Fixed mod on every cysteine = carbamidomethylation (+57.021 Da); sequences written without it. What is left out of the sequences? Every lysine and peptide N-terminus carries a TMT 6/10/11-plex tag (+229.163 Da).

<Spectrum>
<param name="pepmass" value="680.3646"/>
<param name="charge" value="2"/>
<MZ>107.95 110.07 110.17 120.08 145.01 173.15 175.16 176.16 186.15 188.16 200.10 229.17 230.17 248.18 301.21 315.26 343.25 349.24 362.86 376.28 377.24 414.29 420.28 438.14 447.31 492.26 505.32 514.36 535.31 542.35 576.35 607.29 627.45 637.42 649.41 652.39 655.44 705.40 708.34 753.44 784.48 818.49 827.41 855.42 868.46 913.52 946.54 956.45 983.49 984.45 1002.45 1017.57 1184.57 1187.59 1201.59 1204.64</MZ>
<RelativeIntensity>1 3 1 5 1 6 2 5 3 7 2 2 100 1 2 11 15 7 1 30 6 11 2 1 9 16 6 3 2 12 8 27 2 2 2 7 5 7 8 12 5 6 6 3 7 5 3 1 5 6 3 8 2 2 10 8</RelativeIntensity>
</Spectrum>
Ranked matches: {"FDDTFEK": "99%"}
PTMs: only the fixed ones
Theoretical neutral mass: 1358.7124 Da
Cleavages seen: 6 of 6
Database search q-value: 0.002
Source protein: Serine/threonine-protein kinase NLK (NLK, Q9UBE8)
Organism: Homo sapiens
Observed mass: 1358.715 Da
Order taken from the database: none
Marked peaks: 376.28 -> y1; 505.32 -> y2; 652.39 -> y3; 753.44 -> y4; 868.46 -> y5; 983.49 -> y6; 377.24 -> b1; 492.26 -> b2; 607.29 -> b3; 708.34 -> b4; 855.42 -> b5; 984.45 -> b6; 349.24 -> a1; 827.41 -> a5; 956.45 -> a6; 120.08 -> immonium F; 230.17 -> whole tag

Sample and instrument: Organism(s): Homo sapiens. Sample details: material: lysate mix of HEK293, K-562, HepG2 cells and placenta; method: kinobeads pull-down, TMT labelled. Enzyme used for proteolysis: trypsin.